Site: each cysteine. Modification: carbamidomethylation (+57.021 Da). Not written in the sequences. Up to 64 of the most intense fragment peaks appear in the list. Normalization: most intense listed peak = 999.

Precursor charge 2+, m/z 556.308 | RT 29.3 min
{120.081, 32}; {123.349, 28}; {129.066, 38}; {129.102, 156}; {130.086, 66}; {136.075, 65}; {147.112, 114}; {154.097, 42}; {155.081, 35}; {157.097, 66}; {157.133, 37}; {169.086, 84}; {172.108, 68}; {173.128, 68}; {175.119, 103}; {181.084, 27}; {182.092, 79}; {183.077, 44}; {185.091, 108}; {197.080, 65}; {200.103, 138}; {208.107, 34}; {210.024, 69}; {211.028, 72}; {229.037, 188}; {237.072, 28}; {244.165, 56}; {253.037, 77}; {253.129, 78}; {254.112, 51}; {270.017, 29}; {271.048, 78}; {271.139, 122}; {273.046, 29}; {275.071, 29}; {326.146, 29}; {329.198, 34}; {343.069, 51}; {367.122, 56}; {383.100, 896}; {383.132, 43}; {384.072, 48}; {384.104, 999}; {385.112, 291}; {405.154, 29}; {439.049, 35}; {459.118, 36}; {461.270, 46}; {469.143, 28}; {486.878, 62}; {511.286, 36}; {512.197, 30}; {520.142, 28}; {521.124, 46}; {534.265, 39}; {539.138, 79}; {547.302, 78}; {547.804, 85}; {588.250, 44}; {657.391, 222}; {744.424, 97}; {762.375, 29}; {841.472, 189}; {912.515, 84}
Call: QAAPSPVTNVK
How sure: near certain, 99%
Could also be: none close
PTMs: none | Intensity explained: 30% | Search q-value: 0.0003 | Taxon: Homo sapiens | Termini: one end was not made by the enzyme
Peak identities: 129.10 y1-H2O+, 130.09 y1-NH3+, 147.11 y1+, 172.11 a2+, 182.09 b2-H2O+, 183.08 b2-NH3+, 200.10 b2+, 253.13 b3-H2O+, 254.11 b3-NH3+, 271.14 b3+, 329.20 y6++, 461.27 y4+, 511.29 int PVTNV, 534.27 b6-H2O+, 547.30 precursor-H2O++, 547.80 precursor-H2O++ isotope, 657.39 y6+, 744.42 y7+, 841.47 y8+, 912.52 y9+

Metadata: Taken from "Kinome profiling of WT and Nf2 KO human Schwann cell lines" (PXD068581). Derived from Homo sapiens. Sample conditions: strain: hTERT ipn02.3 2lambda Schwann cell line; material: cultured Schwann cells; genotype: NF2 knockout; clone: NF2 knockout clone 3; medium: DMEM with 10% fetal bovine serum; extract: multiplexed kinase inhibitor bead (MIB) enrichment. The digest was prepared with trypsin. Fragmentation was carried out by HCD, with Q Exactive HF as the instrument.